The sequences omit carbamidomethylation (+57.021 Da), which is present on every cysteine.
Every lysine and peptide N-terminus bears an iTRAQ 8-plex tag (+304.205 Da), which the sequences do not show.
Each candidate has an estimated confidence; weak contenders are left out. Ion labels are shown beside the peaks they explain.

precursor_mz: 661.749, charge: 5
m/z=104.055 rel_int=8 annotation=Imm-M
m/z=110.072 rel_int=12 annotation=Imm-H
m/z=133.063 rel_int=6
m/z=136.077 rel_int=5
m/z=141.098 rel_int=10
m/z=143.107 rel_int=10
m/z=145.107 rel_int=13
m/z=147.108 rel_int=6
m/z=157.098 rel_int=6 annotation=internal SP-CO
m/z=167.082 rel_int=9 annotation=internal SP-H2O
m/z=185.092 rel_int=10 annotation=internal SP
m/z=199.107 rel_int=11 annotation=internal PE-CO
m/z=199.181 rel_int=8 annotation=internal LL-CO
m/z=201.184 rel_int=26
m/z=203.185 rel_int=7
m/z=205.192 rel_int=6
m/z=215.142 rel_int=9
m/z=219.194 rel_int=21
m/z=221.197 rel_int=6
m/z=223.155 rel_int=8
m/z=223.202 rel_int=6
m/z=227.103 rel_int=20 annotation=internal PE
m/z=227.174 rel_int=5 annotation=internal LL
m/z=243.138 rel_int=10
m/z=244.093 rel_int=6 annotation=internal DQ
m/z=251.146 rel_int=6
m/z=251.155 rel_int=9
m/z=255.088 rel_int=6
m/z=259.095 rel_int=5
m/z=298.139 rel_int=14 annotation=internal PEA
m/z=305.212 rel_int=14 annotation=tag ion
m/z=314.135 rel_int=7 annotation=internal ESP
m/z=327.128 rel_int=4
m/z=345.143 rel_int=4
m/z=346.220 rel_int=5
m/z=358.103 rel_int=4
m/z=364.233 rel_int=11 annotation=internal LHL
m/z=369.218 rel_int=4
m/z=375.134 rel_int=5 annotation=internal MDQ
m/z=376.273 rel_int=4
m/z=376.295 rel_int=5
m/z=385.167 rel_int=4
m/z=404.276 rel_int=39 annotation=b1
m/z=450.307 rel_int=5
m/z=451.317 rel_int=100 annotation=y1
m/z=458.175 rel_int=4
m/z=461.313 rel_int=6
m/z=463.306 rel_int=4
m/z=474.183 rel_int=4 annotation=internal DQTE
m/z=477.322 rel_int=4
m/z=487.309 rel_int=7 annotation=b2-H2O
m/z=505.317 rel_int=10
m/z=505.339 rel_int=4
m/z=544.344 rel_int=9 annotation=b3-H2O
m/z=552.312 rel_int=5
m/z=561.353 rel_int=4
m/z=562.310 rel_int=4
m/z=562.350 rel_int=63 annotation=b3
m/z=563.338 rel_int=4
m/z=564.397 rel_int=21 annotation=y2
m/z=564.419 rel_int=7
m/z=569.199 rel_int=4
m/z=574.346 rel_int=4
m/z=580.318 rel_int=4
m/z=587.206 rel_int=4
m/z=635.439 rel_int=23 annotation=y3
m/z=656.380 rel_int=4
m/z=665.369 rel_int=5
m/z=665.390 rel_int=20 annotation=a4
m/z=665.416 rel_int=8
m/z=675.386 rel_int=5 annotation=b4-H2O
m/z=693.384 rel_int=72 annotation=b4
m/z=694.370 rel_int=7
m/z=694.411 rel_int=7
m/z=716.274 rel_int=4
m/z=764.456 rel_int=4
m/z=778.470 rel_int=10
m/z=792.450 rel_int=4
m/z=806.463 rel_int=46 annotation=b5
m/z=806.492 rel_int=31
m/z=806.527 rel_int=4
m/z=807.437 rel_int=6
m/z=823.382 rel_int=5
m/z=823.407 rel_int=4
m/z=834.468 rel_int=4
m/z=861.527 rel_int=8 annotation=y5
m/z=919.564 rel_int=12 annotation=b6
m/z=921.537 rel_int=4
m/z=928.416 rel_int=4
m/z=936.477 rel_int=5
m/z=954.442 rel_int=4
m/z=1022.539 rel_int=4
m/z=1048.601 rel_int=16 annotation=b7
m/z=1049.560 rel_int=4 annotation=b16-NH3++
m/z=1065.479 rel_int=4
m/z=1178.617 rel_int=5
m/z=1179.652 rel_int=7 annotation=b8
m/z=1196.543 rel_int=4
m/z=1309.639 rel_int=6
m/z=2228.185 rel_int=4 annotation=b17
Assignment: VTGMLLEMDQTEVLHLLESPEALK
Certainty: 0.99
Formula: C132[13C]14H246N34[15N]2O45S2
Monoisotopic mass: 3303.7920 Da
Protein's organism: Arachis hypogaea

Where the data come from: In terms of species, the sample is from Arachis hypogaea. Sample conditions: run type: fraction series; material: shell; extract: high-pH reversed-phase peptide fraction; itraq channels: mixed treatment conditions. The enzyme used for digestion was trypsin. The instrument used was TripleTOF 5600.